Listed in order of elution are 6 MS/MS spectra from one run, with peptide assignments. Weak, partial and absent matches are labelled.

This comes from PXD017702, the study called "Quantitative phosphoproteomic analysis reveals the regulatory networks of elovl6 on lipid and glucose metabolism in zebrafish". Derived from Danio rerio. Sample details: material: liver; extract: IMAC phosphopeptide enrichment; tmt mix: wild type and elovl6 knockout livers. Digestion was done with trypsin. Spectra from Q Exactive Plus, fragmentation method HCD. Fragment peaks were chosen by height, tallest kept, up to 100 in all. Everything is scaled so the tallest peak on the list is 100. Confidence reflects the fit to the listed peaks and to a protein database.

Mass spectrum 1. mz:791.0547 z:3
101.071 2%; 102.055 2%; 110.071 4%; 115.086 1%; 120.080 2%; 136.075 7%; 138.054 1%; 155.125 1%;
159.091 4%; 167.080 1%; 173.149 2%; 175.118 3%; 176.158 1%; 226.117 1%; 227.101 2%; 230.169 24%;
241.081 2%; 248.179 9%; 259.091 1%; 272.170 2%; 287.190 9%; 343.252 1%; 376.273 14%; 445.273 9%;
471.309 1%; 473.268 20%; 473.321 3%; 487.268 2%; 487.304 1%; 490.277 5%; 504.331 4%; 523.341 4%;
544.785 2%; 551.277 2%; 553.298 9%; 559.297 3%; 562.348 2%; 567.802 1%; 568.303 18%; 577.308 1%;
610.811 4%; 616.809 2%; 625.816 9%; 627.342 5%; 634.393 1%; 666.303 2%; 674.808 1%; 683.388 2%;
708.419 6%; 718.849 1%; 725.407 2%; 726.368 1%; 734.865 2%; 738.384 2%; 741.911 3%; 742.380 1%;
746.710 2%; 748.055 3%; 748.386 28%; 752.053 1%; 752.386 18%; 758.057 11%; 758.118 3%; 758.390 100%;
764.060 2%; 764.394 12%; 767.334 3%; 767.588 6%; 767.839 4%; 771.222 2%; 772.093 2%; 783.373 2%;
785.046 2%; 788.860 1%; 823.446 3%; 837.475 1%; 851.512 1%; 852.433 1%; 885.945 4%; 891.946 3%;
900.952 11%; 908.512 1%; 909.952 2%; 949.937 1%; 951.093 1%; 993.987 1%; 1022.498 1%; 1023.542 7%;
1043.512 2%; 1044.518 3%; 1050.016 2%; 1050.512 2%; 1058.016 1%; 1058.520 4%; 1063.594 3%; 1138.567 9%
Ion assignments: 376.273: y1+ +K[TMT6plex], 523.341: y2+ +F, 708.419: y4+ +GQ, 823.446: y5+ +D, 490.277: y6++ +R, 674.808: y9++ +DS[Phospho]S, 767.839: y11++ +AD, 949.937: y15++, 287.190: b1+ +[TMT6plex]-G, 473.268: b2+ +W, 627.342: b4+ +PG, 837.475: b6+ +PL, 908.512: b7+ +A, 1023.542: b8+ +D, 1138.567: b9+ +D, 568.303: y8-H3PO4++, 625.816: y9-H3PO4++, 718.849: y11-H3PO4++, 852.433: y14-H3PO4++, 900.952: y15-H3PO4++, 993.987: y16-H3PO4++, 783.373: b13-H3PO4++, 445.273: a2+, 758.390: parent-H3PO4+++, 785.046: parent-H2O+++, 551.277: int. PGPLAD, 101.071: imm. Q, 120.080: imm. F, 159.091: imm. W, 230.169: whole tag
Likeliest peptide: [TMT6plex]-GWPGPLADDS[Phospho]SRDGQFK[TMT6plex], probability 50%; or [TMT6plex]-GWPGPLADDSS[Phospho]RDGQFK[TMT6plex], probability 50%

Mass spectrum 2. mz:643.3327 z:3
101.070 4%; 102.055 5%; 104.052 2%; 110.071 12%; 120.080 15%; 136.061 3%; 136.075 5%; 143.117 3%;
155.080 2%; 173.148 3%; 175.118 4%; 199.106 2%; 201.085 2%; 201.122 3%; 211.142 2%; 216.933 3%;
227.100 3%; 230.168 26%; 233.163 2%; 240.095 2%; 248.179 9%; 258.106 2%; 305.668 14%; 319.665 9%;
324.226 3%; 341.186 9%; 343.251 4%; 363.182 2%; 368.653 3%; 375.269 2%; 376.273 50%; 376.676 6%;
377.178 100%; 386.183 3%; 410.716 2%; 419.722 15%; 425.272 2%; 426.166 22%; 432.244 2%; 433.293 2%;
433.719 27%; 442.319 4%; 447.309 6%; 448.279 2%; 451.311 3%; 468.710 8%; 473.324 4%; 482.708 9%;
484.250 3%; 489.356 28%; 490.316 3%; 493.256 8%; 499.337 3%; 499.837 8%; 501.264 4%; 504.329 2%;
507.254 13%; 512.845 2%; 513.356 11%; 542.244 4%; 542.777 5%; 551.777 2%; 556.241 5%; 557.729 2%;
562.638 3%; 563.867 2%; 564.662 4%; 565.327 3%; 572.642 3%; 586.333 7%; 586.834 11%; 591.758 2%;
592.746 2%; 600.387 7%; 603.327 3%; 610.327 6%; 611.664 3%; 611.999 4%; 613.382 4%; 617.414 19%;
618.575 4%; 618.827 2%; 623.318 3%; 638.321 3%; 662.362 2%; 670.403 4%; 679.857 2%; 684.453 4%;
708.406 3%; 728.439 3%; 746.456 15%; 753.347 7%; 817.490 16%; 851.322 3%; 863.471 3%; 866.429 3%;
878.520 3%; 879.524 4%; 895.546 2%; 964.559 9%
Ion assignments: 376.273: y1+ +K[TMT6plex], 489.356: y2+ +L, 617.414: y3+ +Q, 746.456: y4+ +E, 817.490: y5+ +A, 964.559: y6+ +F, 432.244: b2+ +[TMT6plex]-AM, 368.653: b4++ +S[Phospho]H, 851.322: b5+ +D, 426.166: b5++, 482.708: b6++ +L, 556.241: b7++ +F, 591.758: b8++ +A, 600.387: y3-NH3+, 728.439: y4-H2O+, 501.264: b3-H3PO4+, 638.321: b4-H3PO4+, 319.665: b4-H3PO4++, 753.347: b5-H3PO4+, 377.178: b5-H3PO4++, 866.429: b6-H3PO4+, 433.719: b6-H3PO4++, 507.254: b7-H3PO4++, 201.085: int. AE, 240.095: int. EQ-H2O, 258.106: int. EQ, 101.070: imm. Q, 102.055: imm. E, 104.052: imm. M, 110.071: imm. H, 120.080: imm. F, 230.168: whole tag
Likeliest peptide: [TMT6plex]-AMS[Phospho]HDLFAEQLK[TMT6plex], probability 99%
Theoretical neutral mass: 1926.9680 Da
Matched intensity: 60%

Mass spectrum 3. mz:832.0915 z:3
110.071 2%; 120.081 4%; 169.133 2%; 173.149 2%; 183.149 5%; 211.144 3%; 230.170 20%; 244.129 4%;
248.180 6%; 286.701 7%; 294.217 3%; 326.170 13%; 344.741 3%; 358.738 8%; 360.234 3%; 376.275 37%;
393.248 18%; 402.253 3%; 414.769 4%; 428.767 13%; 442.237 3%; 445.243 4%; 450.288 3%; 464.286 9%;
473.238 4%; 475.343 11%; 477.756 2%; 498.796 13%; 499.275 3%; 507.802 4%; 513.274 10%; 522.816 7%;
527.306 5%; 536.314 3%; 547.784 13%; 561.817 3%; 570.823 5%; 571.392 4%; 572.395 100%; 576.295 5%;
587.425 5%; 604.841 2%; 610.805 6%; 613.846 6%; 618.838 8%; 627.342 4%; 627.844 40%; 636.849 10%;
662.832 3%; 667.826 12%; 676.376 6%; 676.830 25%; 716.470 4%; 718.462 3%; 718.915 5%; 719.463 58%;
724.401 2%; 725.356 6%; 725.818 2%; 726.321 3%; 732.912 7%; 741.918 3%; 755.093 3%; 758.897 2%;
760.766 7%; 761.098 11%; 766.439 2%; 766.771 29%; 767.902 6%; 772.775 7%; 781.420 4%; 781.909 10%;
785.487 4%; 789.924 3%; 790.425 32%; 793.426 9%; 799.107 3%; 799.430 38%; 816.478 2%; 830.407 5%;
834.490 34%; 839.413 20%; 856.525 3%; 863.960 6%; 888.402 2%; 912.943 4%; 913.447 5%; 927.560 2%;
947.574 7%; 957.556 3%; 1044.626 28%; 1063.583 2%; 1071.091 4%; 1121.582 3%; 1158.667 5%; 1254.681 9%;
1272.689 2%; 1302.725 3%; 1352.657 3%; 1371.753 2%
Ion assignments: 376.275: y1+ +K[TMT6plex], 475.343: y2+ +V, 572.395: y3+ +P, 286.701: y3++, 719.463: y4+ +F, 360.234: y4++, 834.490: y5+ +D, 947.574: y6+ +L, 1044.626: y7+ +P, 522.816: y7++, 1158.667: y8+ +N, 1302.725: y10+ +GS, 587.425: b1+ +[TMT6plex]-K[TMT6plex], 294.217: b1++, 716.470: b2+ +E, 358.738: b2++, 442.237: b3++ +S[Phospho], 477.756: b4++ +A, 513.274: b5++ +A, 725.818: b9++, 888.402: b12++ +PLD, 816.478: y5-H2O+, 1371.753: y11-H3PO4+, 785.487: b3-H3PO4+, 393.248: b3-H3PO4++, 856.525: b4-H3PO4+, 428.767: b4-H3PO4++, 927.560: b5-H3PO4+, 464.286: b5-H3PO4++, 547.784: b6-H3PO4++, 576.295: b7-H3PO4++, 1352.657: b9-H3PO4+, 676.830: b9-H3PO4++, 725.356: b10-H3PO4++, 839.413: b12-H3PO4++, 912.943: b13-H3PO4++, 799.430: parent-H3PO4+++, 183.149: int. PL-CO, 211.144: int. PL, 326.170: int. PLD, 473.238: int. PLDF, 120.081: imm. F, 230.170: whole tag, 726.321: b9++ iso1, 913.447: b13-H3PO4++ iso1
Likeliest peptide: [TMT6plex]-K[TMT6plex]ES[Phospho]AAS[Phospho]GSNPLDFPVK[TMT6plex], probability 90%; or [TMT6plex]-K[TMT6plex]ES[Phospho]AASGS[Phospho]NPLDFPVK[TMT6plex], probability 5%
Theoretical neutral mass: 2493.2526 Da
Matched intensity: 61%

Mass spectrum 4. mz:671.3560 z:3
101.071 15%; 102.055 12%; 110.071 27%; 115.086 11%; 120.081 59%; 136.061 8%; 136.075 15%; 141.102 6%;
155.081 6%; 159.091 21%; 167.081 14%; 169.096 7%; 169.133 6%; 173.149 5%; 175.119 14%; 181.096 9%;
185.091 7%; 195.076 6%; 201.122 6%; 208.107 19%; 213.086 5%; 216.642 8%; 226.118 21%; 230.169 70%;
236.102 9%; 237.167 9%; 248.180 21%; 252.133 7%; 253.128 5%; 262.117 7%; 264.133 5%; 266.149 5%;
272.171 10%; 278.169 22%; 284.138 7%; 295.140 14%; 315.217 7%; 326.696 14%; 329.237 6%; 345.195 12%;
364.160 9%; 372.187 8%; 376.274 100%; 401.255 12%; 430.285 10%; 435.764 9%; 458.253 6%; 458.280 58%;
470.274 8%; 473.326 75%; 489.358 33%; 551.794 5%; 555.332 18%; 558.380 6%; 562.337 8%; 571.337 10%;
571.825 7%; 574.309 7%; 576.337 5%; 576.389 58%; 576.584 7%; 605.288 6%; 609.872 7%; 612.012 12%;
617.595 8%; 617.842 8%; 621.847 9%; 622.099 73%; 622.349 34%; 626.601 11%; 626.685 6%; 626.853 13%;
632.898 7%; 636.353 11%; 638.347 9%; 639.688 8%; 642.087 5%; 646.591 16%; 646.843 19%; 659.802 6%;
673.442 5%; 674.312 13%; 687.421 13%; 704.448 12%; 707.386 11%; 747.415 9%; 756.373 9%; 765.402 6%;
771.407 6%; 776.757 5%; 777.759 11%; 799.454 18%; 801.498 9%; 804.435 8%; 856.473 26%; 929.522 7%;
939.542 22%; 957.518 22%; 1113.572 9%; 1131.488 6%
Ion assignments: 376.274: y1+ +K[TMT6plex], 489.358: y2+ +L, 576.389: y3+ +S, 704.448: y4+ +Q, 801.498: y5+ +P, 401.255: y5++, 345.195: b1+ +[TMT6plex]-D, 458.280: b2+ +L, 555.332: b3+ +P, 799.454: b5+ +PF, 856.473: b6+ +G, 957.518: b7+ +T, 558.380: y3-H2O+, 687.421: y4-NH3+, 435.764: y6-H3PO4++, 1113.572: b9-H3PO4+, 430.285: a2+, 929.522: a7+, 101.071: imm. Q, 120.081: imm. F, 230.169: whole tag
Likeliest peptide: [TMT6plex]-DLPPFGTSS[Phospho]PQSLK[TMT6plex], probability 90%; or [TMT6plex]-DLPPFGTS[Phospho]SPQSLK[TMT6plex], probability 5%
Theoretical neutral mass: 2011.0433 Da
Matched intensity: 39%

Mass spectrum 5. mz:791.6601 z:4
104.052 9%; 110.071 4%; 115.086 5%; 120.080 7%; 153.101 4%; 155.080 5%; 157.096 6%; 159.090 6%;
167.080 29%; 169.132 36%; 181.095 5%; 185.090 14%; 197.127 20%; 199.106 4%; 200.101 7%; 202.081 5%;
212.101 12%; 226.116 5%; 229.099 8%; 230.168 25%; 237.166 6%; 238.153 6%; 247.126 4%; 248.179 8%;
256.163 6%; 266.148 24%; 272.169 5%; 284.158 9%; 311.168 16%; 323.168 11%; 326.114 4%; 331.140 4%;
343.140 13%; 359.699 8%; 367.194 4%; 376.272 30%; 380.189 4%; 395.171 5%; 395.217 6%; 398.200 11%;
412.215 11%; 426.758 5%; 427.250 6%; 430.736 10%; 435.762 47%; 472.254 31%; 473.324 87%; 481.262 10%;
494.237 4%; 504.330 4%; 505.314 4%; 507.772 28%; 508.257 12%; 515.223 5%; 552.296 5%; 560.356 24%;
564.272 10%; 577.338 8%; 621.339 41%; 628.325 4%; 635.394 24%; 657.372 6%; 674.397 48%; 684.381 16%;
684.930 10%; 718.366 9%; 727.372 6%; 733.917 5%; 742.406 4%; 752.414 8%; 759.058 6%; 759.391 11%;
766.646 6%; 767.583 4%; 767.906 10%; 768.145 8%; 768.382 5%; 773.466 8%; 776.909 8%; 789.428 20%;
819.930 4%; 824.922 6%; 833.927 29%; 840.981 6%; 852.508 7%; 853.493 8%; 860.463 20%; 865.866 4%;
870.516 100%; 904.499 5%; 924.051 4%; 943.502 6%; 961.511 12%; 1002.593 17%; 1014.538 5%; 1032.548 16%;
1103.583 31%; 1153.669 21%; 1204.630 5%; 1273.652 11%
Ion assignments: 376.272: y1+ +K[TMT6plex], 473.324: y2+ +P, 237.166: y2++, 560.356: y3+ +S, 674.397: y4+ +N, 773.466: y5+ +V, 870.516: y6+ +P, 435.762: y6++, 1153.669: y9+ +PSV, 577.338: y9++, 508.257: b2+ +[TMT6plex]-YD, 621.339: b3+ +I, 789.428: b5+ +PA, 860.463: b6+ +A, 961.511: b7+ +T, 1032.548: b8+ +A, 1103.583: b9+ +A, 1204.630: b10+ +T, 272.169: y3-NH3++, 657.372: y4-NH3+, 852.508: y6-H2O+, 853.493: y6-NH3+, 426.758: y6-H2O++, 427.250: y6-NH3++, 943.502: b7-H2O+, 1014.538: b8-H2O+, 1273.652: b11-H3PO4+, 157.096: int. PS-CO, 167.080: int. PS-H2O, 169.132: int. VP-CO, 181.095: int. PT-H2O, 185.090: int. PS, 197.127: int. VP, 199.106: int. PT, 202.081: int. NS, 212.101: int. NP, 229.099: int. PM, 266.148: int. PSV-H2O, 284.158: int. PSV, 311.168: int. VNP, 343.140: int. NPM, 398.200: int. PVNS, 412.215: int. PTVN, 104.052: imm. M, 230.168: whole tag
Likeliest peptide: [TMT6plex]-YDIPAATAATS[Phospho]PTVNPMPSVPVNSPK[TMT6plex], probability 85%; or [TMT6plex]-YDIPAATAATSPT[Phospho]VNPMPSVPVNSPK[TMT6plex], probability 10%
Theoretical neutral mass: 3162.6078 Da
Matched intensity: 66%

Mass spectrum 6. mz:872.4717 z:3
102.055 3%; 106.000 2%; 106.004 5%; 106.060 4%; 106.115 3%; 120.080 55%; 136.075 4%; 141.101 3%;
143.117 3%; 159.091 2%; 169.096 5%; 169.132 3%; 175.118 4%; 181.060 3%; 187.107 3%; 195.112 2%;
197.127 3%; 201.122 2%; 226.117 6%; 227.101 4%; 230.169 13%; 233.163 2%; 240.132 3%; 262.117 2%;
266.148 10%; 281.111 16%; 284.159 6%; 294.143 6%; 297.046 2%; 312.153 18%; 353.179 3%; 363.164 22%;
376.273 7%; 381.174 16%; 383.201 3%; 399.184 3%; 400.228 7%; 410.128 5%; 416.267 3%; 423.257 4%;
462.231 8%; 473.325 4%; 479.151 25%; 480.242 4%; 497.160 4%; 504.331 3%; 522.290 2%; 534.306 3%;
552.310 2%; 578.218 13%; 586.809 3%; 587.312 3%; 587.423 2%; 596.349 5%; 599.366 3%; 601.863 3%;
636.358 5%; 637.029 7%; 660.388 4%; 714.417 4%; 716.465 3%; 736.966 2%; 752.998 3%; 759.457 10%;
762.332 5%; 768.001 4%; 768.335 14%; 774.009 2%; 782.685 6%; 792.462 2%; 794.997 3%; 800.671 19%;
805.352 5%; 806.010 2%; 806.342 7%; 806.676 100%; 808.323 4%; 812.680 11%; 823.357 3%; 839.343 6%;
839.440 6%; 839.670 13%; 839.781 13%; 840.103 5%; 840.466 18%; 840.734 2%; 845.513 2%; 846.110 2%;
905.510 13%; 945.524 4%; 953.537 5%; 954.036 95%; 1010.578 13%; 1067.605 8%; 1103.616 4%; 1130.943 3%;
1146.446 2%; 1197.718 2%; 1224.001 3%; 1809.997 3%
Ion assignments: 175.118: y1+ +R, 400.228: y3+ +PQ, 596.349: y5+ +PV, 840.466: y7+ +PF, 1197.718: y8+ +K[TMT6plex], 599.366: y8++, 792.462: y11++ +C[Carbamidomethyl]LL, 1809.997: y13+ +PE, 905.510: y13++, 954.036: y14++ +P, 1010.578: y15++ +L, 1103.616: y17++ +SV, 297.046: b2+ +[Acetyl]-SS[Phospho], 410.128: b3+ +L, 497.160: b4+ +S, 383.201: y3-NH3+, 945.524: y14-NH3++, 312.153: b3-H3PO4+, 399.184: b4-H3PO4+, 479.151: b4-H2O+, 578.218: b5-H2O+, 102.055: a1+, 120.080: imm. F, 230.169: whole tag
Likeliest peptide: [Acetyl]-SS[Phospho]LSVLPPEC[Carbamidomethyl]LLK[TMT6plex]PFPVPQR, probability 55%; or [Acetyl]-S[Phospho]SLSVLPPEC[Carbamidomethyl]LLK[TMT6plex]PFPVPQR, probability 40%